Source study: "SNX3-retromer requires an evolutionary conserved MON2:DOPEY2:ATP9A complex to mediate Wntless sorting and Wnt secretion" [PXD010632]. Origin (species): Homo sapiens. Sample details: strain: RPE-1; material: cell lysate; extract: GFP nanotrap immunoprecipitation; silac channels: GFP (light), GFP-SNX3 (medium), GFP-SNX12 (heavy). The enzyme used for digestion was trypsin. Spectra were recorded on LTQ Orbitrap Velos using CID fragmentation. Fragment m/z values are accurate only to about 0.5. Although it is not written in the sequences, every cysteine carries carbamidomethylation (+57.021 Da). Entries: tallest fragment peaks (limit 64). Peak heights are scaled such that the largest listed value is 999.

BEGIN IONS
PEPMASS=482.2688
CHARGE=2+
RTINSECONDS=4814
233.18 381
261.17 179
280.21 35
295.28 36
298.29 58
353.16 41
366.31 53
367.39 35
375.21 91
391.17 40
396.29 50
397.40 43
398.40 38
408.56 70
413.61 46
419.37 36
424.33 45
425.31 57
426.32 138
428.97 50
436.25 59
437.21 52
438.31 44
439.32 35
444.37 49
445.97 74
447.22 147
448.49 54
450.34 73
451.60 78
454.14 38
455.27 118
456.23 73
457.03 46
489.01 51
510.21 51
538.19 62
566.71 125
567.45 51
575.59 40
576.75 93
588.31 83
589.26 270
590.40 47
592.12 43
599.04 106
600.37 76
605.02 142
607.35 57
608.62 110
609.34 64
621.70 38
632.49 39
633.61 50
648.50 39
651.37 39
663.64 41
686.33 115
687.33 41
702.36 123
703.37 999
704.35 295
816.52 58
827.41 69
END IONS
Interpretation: FLNYQLR(+10.01), probability 99%
Mods: a heavy SILAC label on R7; Elemental formula: C39[13C]6H68N8[15N]4O11; Precursor error: +1.8 ppm; Share of listed intensity explained: 47%; Bonds covered: 5 of 6; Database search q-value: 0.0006; Protein match: E3 ubiquitin-protein ligase RNF213 (RNF213, Q63HN8); Residues: 2221-2227; Organism: Homo sapiens; Measured neutral mass: 962.523 Da
Assigned peaks:
a2 233.18
b2 261.17
y2-18 280.21
y2 298.29
b3 375.21
y3 426.32
b4 538.19
y4 589.26
y4 M+1 590.40
y5-17 686.33
y5-17 M+1 687.33
y5 703.37
y5 M+1 704.35
y6 816.52